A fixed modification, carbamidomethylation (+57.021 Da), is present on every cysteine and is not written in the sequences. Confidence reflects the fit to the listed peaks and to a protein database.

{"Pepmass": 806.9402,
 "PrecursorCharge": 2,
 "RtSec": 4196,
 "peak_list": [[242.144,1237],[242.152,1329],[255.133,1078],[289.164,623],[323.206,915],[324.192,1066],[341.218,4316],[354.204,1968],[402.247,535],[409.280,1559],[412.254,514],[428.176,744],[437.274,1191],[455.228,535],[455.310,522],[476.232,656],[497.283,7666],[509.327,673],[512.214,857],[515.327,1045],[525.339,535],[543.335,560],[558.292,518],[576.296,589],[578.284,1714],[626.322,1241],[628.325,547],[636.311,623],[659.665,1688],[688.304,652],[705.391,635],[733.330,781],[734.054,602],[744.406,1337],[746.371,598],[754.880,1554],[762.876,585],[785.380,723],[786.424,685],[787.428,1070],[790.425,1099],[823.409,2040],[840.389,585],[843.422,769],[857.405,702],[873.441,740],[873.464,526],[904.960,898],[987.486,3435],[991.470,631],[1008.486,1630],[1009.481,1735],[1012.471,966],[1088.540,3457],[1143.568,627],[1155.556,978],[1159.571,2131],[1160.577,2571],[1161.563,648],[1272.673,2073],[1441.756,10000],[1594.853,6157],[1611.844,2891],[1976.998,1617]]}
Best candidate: QLVIATNENDILNR
Conf.: 99%
Runners-up: none
Molecular formula: C68H117N21O24; Calculated mass: 1611.8580 Da; Precursor mass error: +4.8 ppm; Matched intensity: 29%; Backbone bonds with an ion: 10 of 13; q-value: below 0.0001; Protein's organism: Schizosaccharomyces pombe; Order not fixed by the main ion series: Q1-L2, N9-D10, N13-R14
Marked peaks:
- 242.15: b2
- 289.16: y2
- 323.21: b3-18
- 324.19: b3-17
- 341.22: b3
- 402.25: y3
- 437.27: b4-17
- 515.33: y4
- 525.34: b5
- 628.33: y11-17^2
- 744.41: y6
- 873.44: y7
- 987.49: y8
- 1088.54: y9
- 1159.57: y10
- 1160.58: y10+i
- 1272.67: y11

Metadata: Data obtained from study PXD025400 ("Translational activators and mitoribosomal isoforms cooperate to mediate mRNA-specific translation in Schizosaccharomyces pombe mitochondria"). The sample was taken from Schizosaccharomyces pombe 927. Conditions of this sample: material: mitochondria; extract: anti-cMyc immunoprecipitate. Protease: trypsin. The mass spectrometer used for acquisition was timsTOF Pro.